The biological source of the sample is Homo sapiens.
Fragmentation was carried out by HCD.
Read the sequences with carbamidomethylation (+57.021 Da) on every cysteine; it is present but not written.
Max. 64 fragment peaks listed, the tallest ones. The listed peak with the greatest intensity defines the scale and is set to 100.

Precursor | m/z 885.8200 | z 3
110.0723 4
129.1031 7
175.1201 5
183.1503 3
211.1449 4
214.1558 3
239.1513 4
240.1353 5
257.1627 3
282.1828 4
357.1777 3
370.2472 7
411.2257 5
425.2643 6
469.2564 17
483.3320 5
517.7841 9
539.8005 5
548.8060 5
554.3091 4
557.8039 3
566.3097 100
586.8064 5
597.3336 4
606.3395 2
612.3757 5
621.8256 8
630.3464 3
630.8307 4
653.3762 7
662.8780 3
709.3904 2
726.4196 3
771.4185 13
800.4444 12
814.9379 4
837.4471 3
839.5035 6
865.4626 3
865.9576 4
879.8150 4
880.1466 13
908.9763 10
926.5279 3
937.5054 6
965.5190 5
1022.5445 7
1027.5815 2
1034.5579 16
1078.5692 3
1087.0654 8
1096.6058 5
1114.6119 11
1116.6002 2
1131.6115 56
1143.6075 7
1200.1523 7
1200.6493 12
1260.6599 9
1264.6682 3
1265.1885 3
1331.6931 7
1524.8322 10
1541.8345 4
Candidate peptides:
1. KQILENLSTSPLAEPPHFVEHIR (prob. 99%)
Elemental formula: C120H191N33O35
Calculated mass: 2654.4180 Da
Share of listed intensity explained: 92%
Bond coverage: 20 of 22
Protein: Protein N-terminal asparagine amidohydrolase (NTAN1, Q96AB6)
Position in protein: 247-269
Protein's organism: Homo sapiens
Peak assignments:
110.0723 4 Imm-H
129.1031 7 none
175.1201 5 y1
183.1503 3 int PL-CO
211.1449 4 int PL
214.1558 3 none
239.1513 4 b2-H2O
240.1353 5 b2-NH3
257.1627 3 b2
282.1828 4 int PLA
357.1777 3 int LEN
370.2472 7 b3
411.2257 5 int PLAE
425.2643 6 y3
469.2564 17 y7²⁺
483.3320 5 b4
517.7841 9 y8²⁺
539.8005 5 none
548.8060 5 b10-H2O²⁺
554.3091 4 y4
557.8039 3 none
566.3097 100 y9²⁺
586.8064 5 none
597.3336 4 b11-H2O²⁺
606.3395 2 b11²⁺
612.3757 5 b5
621.8256 8 y10-H2O²⁺
630.3464 3 none
630.8307 4 y10²⁺
653.3762 7 y5
662.8780 3 b12²⁺
709.3904 2 b6-NH3
726.4196 3 b6
771.4185 13 y13²⁺
800.4444 12 y6
814.9379 4 y14²⁺
837.4471 3 none
839.5035 6 b7
865.4626 3 y15²⁺
865.9576 4 y15²⁺ M+1
879.8150 4 precursor-H2O³⁺
880.1466 13 precursor-NH3³⁺
908.9763 10 y16²⁺
926.5279 3 b8
937.5054 6 y7
965.5190 5 y17²⁺
1022.5445 7 y18²⁺
1027.5815 2 b9
1034.5579 16 y8
1078.5692 3 none
1087.0654 8 y19²⁺
1096.6058 5 b10-H2O
1114.6119 11 b10
1116.6002 2 none
1131.6115 56 y9
1143.6075 7 y20²⁺
1200.1523 7 y21²⁺
1200.6493 12 y21²⁺ M+1
1260.6599 9 y10
1264.6682 3 none
1265.1885 3 none
1331.6931 7 y11
1524.8322 10 b14
1541.8345 4 y13